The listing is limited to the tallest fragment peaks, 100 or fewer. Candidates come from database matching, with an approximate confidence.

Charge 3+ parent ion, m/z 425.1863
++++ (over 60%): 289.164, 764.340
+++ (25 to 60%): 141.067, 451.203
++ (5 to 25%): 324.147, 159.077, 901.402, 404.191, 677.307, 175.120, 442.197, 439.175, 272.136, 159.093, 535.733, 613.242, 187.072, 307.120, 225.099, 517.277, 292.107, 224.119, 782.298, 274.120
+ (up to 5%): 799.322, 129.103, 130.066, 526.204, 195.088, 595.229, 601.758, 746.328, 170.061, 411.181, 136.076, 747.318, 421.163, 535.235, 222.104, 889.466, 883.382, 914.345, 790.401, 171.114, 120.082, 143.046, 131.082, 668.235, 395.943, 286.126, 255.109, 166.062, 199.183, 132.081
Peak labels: 175.120: y1 +R, 289.164: y2 +N, 404.191: y3 +D, 517.277: y4 +L, 677.307: y5 +C(cam), 764.340: y6 +S, 901.402: y7 +H, 451.203: y7++, 601.758: y9++ +DW, 187.072: b2 +AD, 272.136: y2-NH3, 746.328: y6-H2O, 747.318: y6-NH3, 883.382: y7-H2O, 442.197: y7-H2O++, 535.235: y8-H2O++, 535.733: y8-NH3++, 159.077: a2, 225.099: int(HS), 324.147: int(WH), 411.181: int(WHS), 439.175: int(DWH), 526.204: int(DWHS), 159.093: W immonium
Interpretation: ADWHSC(cam)LDNR (99%)
Modified residues: carbamidomethylation on C6; Elemental formula: C52H76N18O18S; Error: +5.1 ppm; Explained intensity: 75%; Backbone bonds with an ion: 9 of 9; From protein: Aconitate hydratase 1 (ACO1, Q42560); Species: Arabidopsis thaliana; Stretches of unproven order: none

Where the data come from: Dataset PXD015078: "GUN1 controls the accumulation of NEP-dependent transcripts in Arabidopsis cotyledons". This one is from Arabidopsis thaliana. The sample: strain: Col-0; genotype: wild type; material: seedlings (cotyledons); treatment: lincomycin; time: 6 days after sowing; extract: soluble protein fraction. Proteins were cut into peptides with trypsin. Recorded on Q Exactive.